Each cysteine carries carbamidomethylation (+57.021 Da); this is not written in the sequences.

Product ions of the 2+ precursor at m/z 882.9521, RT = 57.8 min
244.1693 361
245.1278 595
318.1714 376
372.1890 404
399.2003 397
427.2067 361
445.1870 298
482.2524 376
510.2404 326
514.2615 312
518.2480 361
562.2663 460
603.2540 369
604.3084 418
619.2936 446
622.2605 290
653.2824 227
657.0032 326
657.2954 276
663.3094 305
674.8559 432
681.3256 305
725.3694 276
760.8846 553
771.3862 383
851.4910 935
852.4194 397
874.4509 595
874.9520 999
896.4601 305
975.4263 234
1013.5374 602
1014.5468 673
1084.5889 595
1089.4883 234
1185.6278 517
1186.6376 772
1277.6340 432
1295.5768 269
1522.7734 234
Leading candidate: IMATYTAYN(deam)GHAILPK - 90%
PTMs: deamidation on N9
Theoretical neutral mass: 1763.8916 Da
Precursor mass error: -1.1 ppm
Matched intensity: 47%
Backbone bonds with an ion: 8 of 15
From protein: Predicted glycosyl hydrolase, GH43/DUF377 family (SAMN05444388_103154, A0A1M5KP20)
Residues: 291-306
Protein's organism: Flavobacterium johnsoniae
Measured neutral mass: 1763.890 Da
Annotated peaks: precursor-NH3²⁺ 13C 874.9520, y9 13C 1014.5468, y9 1013.5374, b2 245.1278, precursor-NH3²⁺ 874.4509, y10 1084.5889, y14²⁺ 760.8846, y11 1185.6278, b5-H2O 562.2663, y12²⁺ 674.8559, b4-H2O 399.2003, y2 244.1693, b6-H2O 663.3094, b6 681.3256, y13²⁺ 725.3694, b12 1295.5768

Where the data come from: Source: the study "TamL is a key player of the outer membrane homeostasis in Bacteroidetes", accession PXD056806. Taxon: Flavobacterium johnsoniae. Conditions of this sample: medium: CYE medium. Enzymatic digestion was performed using trypsin. The data come from timsTOF Pro.